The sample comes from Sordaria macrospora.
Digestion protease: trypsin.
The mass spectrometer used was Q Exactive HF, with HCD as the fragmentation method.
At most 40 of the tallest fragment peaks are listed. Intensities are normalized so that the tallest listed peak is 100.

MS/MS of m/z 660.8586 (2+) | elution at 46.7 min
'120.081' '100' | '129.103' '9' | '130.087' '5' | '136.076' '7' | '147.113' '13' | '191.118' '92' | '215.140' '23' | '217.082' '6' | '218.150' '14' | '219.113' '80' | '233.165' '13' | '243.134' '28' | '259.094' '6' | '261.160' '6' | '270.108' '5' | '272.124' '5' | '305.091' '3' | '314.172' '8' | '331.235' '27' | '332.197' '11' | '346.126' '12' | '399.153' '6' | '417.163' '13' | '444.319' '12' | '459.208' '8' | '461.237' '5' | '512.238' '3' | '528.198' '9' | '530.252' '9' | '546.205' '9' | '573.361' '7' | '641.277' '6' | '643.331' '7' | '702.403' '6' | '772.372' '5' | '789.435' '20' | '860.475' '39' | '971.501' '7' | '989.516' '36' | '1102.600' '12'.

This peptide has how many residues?
12 residues.

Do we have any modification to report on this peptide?
None to report.

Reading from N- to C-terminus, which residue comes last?
Residue: lysine (K).

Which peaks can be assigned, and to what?
120.081 F immonium; 191.118 a(2); 219.113 b(2); 860.475 y(8); 989.516 y(9); 243.134 int IE; 331.235 y(3); 215.140 int IE-CO; 789.435 y(7); 218.150 y(2); 147.113 y(1); 417.163 int EASE; 233.165 int FI-CO; 444.319 y(4); 346.126 int SEE; 1102.600 y(10); 332.197 b(3); 129.103 y(1)-H2O; 314.172 int IEA; 459.208 int SEEI; 971.501 y(9)-H2O; 573.361 y(5); 259.094 int EE; 261.160 int FI; 217.082 int SE; 702.403 y(6); 130.087 y(1)-NH3; 461.237 b(4)

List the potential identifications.
1. AFIEASEEILAK - secure, 99%